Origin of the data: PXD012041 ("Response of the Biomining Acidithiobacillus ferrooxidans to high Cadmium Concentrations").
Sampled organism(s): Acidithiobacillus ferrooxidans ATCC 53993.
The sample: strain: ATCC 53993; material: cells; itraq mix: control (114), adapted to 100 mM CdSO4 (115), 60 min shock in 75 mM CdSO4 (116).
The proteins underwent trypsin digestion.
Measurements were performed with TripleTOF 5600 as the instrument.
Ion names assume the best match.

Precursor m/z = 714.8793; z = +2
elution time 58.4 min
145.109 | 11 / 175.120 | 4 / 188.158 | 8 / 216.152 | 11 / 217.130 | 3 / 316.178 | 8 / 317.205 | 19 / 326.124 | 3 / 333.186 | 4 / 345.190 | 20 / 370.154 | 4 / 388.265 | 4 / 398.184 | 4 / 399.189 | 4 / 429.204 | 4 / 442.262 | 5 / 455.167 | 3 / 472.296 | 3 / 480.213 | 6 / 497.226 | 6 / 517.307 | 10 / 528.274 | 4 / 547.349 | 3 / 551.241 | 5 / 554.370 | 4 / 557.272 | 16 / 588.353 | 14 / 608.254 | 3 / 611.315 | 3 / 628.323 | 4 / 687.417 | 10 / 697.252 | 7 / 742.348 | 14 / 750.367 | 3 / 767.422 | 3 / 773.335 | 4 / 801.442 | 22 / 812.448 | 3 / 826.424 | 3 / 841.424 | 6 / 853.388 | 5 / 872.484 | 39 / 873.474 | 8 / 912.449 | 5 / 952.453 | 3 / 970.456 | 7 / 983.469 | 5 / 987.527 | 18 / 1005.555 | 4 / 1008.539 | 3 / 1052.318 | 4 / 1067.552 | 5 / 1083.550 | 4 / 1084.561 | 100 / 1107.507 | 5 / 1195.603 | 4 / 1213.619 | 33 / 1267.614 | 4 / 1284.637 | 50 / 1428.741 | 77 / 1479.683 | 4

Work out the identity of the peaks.
175.120 -> y1 +R, 333.186 -> y3 +SA, 517.307 -> y5 +AL, 588.353 -> y6 +A, 687.417 -> y7 +V, 872.484 -> y9 +AN, 987.527 -> y10 +D, 1084.561 -> y11 +P, 1213.619 -> y12 +E, 345.190 -> b2 +(itraq4)-AE, 557.272 -> b4 +PD, 742.348 -> b6 +AN, 841.424 -> b7 +V, 912.449 -> b8 +A, 1067.552 -> y11-NH3, 1195.603 -> y12-H2O, 145.109 -> cleaved tag

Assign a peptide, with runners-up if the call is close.
(itraq4)-AEPDANVAALSAR
Assignment confidence: 99%
Other candidates: nothing close